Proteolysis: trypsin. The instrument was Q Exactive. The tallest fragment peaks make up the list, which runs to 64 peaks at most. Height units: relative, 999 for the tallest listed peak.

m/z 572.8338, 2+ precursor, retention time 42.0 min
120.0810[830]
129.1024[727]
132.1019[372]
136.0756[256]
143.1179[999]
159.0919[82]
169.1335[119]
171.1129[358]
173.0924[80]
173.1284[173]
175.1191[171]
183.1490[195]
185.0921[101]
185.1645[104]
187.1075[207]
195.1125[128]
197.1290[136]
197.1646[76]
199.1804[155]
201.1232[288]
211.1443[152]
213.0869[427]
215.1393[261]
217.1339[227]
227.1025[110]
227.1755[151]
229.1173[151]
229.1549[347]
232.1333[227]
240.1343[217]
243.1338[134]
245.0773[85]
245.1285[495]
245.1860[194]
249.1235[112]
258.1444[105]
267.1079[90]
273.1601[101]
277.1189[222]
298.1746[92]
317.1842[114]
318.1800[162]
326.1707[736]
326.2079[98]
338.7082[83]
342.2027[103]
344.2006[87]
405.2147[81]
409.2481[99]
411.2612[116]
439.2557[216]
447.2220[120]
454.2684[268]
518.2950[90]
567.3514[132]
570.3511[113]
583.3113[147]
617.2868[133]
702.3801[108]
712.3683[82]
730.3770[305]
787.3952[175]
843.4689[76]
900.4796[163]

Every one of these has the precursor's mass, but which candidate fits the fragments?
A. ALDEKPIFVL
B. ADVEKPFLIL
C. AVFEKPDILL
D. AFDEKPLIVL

C (AVFEKPDILL). Counting the matched b and y ions gives 1 for A, 4 for B, 8 for C and 1 for D.

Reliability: 99%
Peak labels: 120.0810 (Imm-F), 132.1019 (y(1)), 143.1179 (a(2)), 171.1129 (b(2)), 227.1755 (y(2)-H2O), 245.1860 (y(2)), 318.1800 (b(3)), 326.1707 (internal PDI), 342.2027 (internal DIL), 405.2147 (internal FEK), 439.2557 (internal PDIL), 447.2220 (b(4)), 454.2684 (internal KPDI), 570.3511 (y(5)), 787.3952 (b(7)), 900.4796 (b(8))